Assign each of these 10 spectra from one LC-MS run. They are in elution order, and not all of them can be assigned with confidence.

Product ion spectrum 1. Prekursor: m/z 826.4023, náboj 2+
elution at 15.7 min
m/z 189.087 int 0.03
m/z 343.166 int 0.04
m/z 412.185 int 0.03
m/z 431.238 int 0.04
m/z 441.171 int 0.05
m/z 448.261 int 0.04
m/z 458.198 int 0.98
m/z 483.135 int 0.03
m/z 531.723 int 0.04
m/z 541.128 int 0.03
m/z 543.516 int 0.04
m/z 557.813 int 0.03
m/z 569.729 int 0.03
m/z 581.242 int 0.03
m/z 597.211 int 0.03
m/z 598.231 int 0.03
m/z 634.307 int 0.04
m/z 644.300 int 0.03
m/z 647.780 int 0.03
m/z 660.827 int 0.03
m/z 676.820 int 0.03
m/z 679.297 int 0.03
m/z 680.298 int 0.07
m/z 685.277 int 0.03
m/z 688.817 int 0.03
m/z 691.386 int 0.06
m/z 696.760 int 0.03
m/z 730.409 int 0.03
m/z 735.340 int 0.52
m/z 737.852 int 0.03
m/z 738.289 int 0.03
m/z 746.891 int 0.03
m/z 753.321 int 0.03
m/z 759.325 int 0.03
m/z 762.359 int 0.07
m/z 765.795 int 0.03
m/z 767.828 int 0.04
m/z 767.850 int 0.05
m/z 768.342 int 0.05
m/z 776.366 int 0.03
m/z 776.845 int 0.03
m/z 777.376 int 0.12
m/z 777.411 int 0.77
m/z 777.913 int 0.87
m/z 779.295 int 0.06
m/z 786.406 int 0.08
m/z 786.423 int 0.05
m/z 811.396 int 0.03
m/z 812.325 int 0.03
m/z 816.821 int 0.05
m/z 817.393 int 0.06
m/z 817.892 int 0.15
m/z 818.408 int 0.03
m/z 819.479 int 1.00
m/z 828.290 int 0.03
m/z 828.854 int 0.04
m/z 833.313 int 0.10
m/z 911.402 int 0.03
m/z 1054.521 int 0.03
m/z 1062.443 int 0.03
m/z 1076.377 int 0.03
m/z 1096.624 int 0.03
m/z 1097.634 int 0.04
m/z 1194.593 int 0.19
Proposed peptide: RGEDPPT(+79.97)PPPRPQK
Probability correct: 60%
What each peak is: 343.17 is b3, 441.17 is b4-17, 448.26 is PPPR internal, 458.20 is b4, 735.34 is b7-98, 777.41 is precursor-98^2, 777.91 is precursor-98^2 iso1, 817.39 is precursor-18^2, 817.89 is precursor-17^2, 819.48 is y7, 833.31 is b7, 1096.62 is y10-98, 1194.59 is y10

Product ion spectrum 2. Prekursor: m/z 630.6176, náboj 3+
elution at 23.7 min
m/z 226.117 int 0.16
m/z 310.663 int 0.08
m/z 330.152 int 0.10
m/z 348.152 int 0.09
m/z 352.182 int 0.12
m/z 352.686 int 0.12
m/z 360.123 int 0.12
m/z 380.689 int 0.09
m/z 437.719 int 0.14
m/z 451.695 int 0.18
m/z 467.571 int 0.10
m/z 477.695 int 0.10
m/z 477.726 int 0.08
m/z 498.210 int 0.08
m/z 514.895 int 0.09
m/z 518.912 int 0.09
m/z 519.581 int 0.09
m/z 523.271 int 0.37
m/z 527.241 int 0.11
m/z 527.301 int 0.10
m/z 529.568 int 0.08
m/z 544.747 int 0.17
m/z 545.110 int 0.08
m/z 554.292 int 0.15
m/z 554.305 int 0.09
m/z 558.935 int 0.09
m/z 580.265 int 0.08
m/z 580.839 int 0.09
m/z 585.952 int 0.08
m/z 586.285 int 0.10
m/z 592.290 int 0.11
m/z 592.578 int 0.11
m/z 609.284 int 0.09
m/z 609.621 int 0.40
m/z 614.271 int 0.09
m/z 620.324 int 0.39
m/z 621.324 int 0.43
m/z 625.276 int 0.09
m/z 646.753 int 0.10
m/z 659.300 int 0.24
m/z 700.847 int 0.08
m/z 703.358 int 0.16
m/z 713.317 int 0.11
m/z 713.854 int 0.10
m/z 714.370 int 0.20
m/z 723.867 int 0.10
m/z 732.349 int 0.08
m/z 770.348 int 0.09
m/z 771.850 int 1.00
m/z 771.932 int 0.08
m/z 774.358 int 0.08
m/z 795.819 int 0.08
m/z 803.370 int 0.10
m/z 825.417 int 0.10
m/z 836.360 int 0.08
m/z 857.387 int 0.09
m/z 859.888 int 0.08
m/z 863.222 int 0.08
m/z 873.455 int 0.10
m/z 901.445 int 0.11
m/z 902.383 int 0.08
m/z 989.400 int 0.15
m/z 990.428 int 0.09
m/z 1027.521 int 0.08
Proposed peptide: LSM(+15.99)PQSAAVSTT(+79.97)PPHNR
Probability correct: 98%
What each peak is: 310.66 is y5^2, 330.15 is b3-18, 348.15 is b3, 352.18 is y6-98^2, 451.70 is y7^2, 523.27 is y4, 544.75 is y9^2, 554.29 is PQSAAV internal, 580.27 is y10^2, 609.28 is precursor-64^3, 620.32 is y5, 659.30 is y12^2, 703.36 is y6-98, 713.32 is b7-18, 771.85 is y14^2, 836.36 is y15-18^2, 901.45 is b9, 902.38 is y7

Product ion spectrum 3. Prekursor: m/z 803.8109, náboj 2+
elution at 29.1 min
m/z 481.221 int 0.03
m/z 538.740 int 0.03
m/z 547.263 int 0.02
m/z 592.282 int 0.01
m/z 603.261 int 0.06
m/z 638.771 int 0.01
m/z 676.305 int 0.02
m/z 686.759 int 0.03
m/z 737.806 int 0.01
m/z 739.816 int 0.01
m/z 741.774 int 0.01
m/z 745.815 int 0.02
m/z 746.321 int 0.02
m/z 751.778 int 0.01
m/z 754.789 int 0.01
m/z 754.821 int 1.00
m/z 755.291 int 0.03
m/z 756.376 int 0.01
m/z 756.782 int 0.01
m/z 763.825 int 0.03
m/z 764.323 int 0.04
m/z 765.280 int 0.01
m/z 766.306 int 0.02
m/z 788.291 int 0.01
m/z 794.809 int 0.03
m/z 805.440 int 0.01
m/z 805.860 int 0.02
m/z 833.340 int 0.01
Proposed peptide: SFS(+79.97)EDREEGWER
Probability correct: 85%
Runners-up: S(+79.97)FSEDREEGWER (10%)
The fragments leave the site open.
What each peak is for the first candidate: 481.22 is y7^2, 538.74 is y8^2, 547.26 is y4, 603.26 is y9^2, 676.31 is y5, 686.76 is y10^2, 751.78 is y11-17^2, 754.82 is precursor-98^2, 794.81 is precursor-18^2, 833.34 is b7-98

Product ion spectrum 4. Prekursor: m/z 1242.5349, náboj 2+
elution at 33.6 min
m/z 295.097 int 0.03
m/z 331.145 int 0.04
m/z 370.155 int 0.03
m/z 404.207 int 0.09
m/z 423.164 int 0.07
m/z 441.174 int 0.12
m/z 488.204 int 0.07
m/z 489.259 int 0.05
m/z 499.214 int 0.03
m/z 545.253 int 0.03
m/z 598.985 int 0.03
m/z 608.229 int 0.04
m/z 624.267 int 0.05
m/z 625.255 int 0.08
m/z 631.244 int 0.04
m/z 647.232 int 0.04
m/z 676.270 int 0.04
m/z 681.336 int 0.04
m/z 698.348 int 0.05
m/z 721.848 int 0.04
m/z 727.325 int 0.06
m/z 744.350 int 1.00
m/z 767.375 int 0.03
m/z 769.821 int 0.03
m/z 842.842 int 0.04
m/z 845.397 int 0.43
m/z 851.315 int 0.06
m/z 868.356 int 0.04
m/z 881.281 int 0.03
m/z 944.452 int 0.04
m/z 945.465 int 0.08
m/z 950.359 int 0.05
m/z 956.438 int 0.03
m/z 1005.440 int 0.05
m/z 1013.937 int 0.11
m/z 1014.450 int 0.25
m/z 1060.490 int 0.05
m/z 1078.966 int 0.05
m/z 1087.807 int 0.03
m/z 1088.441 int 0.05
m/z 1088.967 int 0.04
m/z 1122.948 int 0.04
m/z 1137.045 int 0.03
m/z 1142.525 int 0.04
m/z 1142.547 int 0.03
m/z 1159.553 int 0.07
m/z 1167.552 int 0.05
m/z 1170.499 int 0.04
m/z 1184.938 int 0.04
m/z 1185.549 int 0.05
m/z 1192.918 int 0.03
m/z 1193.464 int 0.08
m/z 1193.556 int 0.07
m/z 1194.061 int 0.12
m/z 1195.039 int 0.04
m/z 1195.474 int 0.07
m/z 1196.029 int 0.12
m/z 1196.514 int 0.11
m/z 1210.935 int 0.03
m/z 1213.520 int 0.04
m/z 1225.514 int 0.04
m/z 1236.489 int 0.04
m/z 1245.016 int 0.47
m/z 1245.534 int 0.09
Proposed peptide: QGGSQPSSFS(+79.97)PGQSQVTPQDQEK
Probability correct: 75%
Runners-up: QGGSQPSS(+79.97)FSPGQSQVTPQDQEK (10%)
The fragments leave the site open.
What each peak is for the first candidate: 441.17 is b5-17, 624.27 is b7-18, 625.26 is b7-17, 727.33 is y6-17, 744.35 is y6, 845.40 is y7, 1013.94 is y18^2, 1142.53 is y10-17, 1159.55 is y10

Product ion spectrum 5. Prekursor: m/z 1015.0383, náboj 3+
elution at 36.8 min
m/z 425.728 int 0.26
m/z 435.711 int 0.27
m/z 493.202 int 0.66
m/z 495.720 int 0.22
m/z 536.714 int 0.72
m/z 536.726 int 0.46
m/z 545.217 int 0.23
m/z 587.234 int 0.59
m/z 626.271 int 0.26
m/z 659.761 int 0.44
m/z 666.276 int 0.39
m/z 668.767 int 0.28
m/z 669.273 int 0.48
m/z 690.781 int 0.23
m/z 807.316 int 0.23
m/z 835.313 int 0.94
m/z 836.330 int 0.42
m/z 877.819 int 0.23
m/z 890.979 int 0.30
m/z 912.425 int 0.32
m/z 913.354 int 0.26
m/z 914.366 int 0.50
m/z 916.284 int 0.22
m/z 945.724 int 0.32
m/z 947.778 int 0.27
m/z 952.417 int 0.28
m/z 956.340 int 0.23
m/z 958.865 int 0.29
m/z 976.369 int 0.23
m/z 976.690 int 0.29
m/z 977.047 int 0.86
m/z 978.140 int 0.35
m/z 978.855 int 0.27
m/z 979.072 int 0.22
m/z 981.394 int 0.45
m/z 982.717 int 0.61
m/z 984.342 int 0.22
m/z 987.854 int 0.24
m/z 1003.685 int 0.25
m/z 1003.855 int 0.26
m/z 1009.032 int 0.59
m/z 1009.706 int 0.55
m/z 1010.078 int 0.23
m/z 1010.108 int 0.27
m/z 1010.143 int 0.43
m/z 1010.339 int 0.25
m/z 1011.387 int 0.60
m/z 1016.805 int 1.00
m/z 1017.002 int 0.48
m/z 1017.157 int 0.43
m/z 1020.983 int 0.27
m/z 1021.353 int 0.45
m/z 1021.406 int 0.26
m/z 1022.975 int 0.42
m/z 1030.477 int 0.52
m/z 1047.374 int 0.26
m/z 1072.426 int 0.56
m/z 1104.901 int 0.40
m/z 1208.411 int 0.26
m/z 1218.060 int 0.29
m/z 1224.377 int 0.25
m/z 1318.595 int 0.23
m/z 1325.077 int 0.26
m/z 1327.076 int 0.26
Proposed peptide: SGSMEEDVDTS(+79.97)PGGDYYTSPSS(+79.97)PTSSSR
Probability correct: 25%
Runners-up: SGSMEEDVDTSPGGDYYT(+79.97)SPSS(+79.97)PTSSSR (10%); SGSMEEDVDTS(+79.97)PGGDYYTSPS(+79.97)SPTSSSR (5%); SGSMEEDVDTS(+79.97)PGGDYYTSPSSPTS(+79.97)SSR (5%)
The fragments leave the site open.
What each peak is for the first candidate: 493.20 is y9^2, 536.71 is y10^2, 587.23 is y11^2, 659.76 is y12-18^2, 668.77 is y12^2, 807.32 is a8, 835.31 is b8, 836.33 is y15^2, 913.35 is y17^2, 987.85 is y18-18^2, 1009.03 is precursor-18^3, 1047.37 is y19^2, 1072.43 is y10, 1104.90 is y20^2

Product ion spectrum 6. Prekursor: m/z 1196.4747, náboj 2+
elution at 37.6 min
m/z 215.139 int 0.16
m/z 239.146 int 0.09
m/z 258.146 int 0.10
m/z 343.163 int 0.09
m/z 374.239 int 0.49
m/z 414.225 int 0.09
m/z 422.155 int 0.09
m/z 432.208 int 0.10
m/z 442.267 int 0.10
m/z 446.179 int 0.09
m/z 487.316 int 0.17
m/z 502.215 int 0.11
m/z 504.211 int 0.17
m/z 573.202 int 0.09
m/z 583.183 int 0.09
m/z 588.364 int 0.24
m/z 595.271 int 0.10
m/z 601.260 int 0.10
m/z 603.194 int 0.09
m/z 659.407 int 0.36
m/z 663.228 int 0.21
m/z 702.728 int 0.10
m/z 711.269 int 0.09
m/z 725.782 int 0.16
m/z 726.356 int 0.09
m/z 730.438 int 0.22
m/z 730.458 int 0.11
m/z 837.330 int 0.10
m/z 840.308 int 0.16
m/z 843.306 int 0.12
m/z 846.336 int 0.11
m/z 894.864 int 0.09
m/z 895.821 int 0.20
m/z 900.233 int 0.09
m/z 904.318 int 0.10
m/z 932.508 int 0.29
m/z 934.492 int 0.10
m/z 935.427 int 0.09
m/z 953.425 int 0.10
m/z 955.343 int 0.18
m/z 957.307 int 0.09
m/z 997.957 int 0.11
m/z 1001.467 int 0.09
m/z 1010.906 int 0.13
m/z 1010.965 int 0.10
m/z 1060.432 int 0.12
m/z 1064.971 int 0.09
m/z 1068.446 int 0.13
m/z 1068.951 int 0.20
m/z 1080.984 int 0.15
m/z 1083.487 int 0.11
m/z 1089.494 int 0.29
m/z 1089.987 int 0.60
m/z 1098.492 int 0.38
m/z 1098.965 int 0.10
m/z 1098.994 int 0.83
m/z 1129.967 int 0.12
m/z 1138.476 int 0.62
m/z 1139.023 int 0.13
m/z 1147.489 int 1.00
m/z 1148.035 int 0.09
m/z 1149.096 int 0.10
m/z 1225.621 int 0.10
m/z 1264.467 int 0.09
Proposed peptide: TGSTS(+79.97)S(+79.97)KEDDYESDAATIVQK
Probability correct: 20%
Runners-up: TGS(+79.97)TSS(+79.97)KEDDYESDAATIVQK (15%); T(+79.97)GSTSS(+79.97)KEDDYESDAATIVQK (15%); T(+79.97)GSTS(+79.97)SKEDDYESDAATIVQK (10%)
The fragments leave the site open.
What each peak is for the first candidate: 258.15 is y2-17, 374.24 is y3, 487.32 is y4, 583.18 is b6-98, 588.36 is y5, 659.41 is y6, 711.27 is b7-98, 730.44 is y7, 840.31 is b8-98, 904.32 is b17-98^2, 932.51 is y9, 955.34 is b9-98, 1068.45 is y19-98^2, 1068.95 is y19-98^2 iso1, 1147.49 is precursor-98^2

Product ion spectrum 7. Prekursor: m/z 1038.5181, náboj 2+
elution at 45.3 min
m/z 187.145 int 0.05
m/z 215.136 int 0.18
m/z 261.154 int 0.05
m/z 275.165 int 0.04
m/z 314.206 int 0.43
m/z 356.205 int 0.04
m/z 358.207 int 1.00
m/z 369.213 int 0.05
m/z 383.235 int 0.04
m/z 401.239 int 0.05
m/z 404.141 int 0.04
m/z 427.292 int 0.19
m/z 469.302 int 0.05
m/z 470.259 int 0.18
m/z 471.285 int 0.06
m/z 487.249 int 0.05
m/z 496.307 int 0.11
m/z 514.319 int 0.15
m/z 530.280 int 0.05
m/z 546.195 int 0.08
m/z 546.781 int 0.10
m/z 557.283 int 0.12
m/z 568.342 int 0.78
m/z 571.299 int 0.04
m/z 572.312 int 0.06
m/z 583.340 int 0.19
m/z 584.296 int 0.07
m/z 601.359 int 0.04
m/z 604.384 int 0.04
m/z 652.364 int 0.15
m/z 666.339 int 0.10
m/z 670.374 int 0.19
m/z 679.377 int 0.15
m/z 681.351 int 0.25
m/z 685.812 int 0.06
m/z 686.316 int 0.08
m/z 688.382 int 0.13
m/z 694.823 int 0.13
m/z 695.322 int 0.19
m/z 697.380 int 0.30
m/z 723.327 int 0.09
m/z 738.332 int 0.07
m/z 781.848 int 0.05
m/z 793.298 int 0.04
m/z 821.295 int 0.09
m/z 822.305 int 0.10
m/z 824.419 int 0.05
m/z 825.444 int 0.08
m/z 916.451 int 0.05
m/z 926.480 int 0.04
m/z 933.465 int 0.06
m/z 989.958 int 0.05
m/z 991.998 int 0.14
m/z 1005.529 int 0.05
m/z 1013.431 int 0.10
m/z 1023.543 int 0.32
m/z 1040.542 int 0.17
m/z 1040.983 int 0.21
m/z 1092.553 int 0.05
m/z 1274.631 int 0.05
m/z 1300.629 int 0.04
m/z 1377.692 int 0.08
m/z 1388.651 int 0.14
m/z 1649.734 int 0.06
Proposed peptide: TLVLSSSPTS(+79.97)PTQEPLPGGK
Probability correct: 98%
What each peak is: 187.15 is a2, 215.14 is b2, 261.15 is y3, 314.21 is b3, 358.21 is y4, 427.29 is b4, 471.29 is y5, 496.31 is b5-18, 514.32 is b5, 546.78 is y11-98^2, 568.34 is y6, 583.34 is b6-18, 601.36 is b6, 666.34 is PTQEPL internal, 670.37 is b7-18, 679.38 is y7-18, 685.81 is y13-18^2, 686.32 is y13-17^2, 688.38 is b7, 694.82 is y13^2, 695.32 is y13^2 iso1, 697.38 is y7, 738.33 is y14^2, 781.85 is y15^2, 825.44 is y8, 926.48 is y9, 1005.53 is y10-18, 1023.54 is y10, 1092.55 is y11-98, 1377.69 is y14-98, 1388.65 is y13, 1649.73 is y16

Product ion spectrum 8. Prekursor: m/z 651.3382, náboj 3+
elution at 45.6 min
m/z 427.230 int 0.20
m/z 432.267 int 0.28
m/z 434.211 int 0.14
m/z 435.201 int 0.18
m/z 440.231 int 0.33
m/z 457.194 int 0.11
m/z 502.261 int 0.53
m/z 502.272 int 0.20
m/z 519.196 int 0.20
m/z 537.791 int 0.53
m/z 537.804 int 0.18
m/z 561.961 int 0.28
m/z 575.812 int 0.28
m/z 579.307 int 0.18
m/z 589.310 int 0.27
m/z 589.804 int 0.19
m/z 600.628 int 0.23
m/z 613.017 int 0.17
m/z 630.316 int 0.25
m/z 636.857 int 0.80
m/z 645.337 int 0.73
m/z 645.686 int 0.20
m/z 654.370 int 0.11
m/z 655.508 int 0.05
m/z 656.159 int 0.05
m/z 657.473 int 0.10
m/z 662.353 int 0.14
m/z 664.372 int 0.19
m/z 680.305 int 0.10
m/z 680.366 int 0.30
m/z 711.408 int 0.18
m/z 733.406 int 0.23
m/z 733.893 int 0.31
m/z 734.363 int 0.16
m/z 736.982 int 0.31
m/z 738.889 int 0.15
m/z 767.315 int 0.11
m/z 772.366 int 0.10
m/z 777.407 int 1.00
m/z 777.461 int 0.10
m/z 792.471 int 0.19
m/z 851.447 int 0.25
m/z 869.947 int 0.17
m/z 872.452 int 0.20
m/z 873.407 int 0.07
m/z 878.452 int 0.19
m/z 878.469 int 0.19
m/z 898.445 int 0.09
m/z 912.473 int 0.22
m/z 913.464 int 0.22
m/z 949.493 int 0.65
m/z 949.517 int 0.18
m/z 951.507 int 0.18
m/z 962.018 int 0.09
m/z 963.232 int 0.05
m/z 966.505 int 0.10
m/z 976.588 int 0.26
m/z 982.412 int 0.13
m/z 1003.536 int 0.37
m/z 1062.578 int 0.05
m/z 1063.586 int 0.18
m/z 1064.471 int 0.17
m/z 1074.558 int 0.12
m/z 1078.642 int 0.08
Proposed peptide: KDLRS(+79.97)PLIATPTFVADK
Probability correct: 99%
What each peak is: 502.27 is b8^2, 537.79 is b9^2, 579.31 is y5, 636.86 is y12^2, 645.34 is precursor-18^3, 662.35 is y6-18, 680.31 is b5, 680.37 is y6, 777.41 is y7, 792.47 is b7-98, 872.45 is b7-18, 873.41 is b7-17, 878.47 is y8, 912.47 is y16^2, 949.49 is y9, 976.59 is b9-98, 1003.54 is b8, 1062.58 is y10, 1074.56 is b9

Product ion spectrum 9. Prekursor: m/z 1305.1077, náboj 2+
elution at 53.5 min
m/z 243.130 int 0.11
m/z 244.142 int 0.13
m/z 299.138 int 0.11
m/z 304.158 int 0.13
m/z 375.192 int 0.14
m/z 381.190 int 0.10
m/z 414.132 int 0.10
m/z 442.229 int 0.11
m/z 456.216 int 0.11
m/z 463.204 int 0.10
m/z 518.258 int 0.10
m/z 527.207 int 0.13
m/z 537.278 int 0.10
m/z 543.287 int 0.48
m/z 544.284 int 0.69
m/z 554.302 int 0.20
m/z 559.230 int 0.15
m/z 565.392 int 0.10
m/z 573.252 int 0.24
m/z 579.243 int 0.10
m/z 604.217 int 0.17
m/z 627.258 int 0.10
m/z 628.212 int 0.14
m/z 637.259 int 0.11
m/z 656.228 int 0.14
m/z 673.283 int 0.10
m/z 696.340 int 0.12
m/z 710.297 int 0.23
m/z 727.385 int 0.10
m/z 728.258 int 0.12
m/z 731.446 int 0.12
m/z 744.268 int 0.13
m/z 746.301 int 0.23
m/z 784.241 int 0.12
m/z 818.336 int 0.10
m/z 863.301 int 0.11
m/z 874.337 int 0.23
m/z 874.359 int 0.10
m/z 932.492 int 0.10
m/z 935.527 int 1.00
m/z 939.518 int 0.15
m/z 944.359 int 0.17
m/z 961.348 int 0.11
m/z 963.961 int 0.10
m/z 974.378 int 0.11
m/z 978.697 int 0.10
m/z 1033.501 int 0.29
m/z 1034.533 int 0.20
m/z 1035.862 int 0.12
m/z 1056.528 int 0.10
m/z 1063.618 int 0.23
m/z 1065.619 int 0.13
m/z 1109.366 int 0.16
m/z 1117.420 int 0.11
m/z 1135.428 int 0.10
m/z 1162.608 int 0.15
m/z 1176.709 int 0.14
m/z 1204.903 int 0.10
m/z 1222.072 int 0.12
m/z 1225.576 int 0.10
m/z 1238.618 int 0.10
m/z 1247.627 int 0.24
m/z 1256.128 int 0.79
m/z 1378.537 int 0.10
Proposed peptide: SDIENADESSSSILKPLIS(+79.97)PAAER
Probability correct: 90%
What each peak is: 304.16 is y2, 375.19 is y3, 543.29 is y5, 559.23 is b5, 728.26 is b7-17, 874.34 is b8, 935.53 is y9-98, 944.36 is b9-17, 1033.50 is y9, 1063.62 is y10-98, 1117.42 is b11-18, 1135.43 is b11, 1176.71 is y11-98, 1256.13 is precursor-98^2

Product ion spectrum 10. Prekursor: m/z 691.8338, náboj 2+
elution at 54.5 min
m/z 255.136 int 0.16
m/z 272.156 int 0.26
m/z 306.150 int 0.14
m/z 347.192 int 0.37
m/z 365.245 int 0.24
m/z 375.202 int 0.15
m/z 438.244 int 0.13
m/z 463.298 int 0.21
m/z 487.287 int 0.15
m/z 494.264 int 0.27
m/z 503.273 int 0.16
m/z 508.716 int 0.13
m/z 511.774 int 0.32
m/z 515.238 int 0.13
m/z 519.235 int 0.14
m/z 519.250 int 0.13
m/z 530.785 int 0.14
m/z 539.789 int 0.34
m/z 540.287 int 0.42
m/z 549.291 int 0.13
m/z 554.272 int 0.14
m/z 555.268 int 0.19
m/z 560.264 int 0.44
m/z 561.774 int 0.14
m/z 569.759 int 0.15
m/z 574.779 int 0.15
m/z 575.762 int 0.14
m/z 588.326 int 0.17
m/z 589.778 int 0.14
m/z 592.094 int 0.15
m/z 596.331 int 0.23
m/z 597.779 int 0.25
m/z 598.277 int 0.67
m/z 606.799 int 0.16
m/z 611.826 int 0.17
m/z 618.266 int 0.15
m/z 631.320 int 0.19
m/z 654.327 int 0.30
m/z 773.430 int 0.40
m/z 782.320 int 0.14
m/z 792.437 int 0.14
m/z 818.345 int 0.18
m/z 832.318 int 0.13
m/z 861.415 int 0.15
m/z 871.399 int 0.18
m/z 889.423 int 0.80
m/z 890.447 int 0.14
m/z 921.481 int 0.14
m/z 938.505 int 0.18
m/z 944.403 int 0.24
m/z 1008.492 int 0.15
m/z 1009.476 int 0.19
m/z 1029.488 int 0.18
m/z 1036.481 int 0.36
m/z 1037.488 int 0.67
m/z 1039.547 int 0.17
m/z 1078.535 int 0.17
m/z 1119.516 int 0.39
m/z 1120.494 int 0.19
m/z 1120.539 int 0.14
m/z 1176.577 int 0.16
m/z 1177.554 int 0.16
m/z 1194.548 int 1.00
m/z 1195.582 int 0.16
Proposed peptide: LIHVT(+79.97)SSAFTGLG
Probability correct: 55%
Runners-up: LIHVTS(+79.97)SAFTGLG (40%); LIHVTSS(+79.97)AFTGLG (5%)
The fragments leave the site open.
What each peak is for the first candidate: 347.19 is y4, 463.30 is b4, 494.26 is y5, 560.26 is b10-18^2, 569.76 is y11-18^2, 597.78 is b11^2, 654.33 is b12^2, 861.42 is a8, 871.40 is b8-18, 889.42 is b8, 921.48 is y10-98, 938.51 is b9-98, 1008.49 is a9, 1036.48 is b9, 1039.55 is b10-98, 1119.52 is b10-18, 1194.55 is b11

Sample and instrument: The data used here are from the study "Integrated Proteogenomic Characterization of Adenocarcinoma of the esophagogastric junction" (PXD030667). Species of origin: Homo sapiens. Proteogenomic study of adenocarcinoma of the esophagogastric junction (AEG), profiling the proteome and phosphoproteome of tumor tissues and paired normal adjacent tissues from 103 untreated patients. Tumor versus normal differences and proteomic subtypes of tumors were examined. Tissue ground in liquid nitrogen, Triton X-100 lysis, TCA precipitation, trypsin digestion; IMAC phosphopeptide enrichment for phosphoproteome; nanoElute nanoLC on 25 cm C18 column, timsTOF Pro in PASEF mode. The sample was digested using trypsin.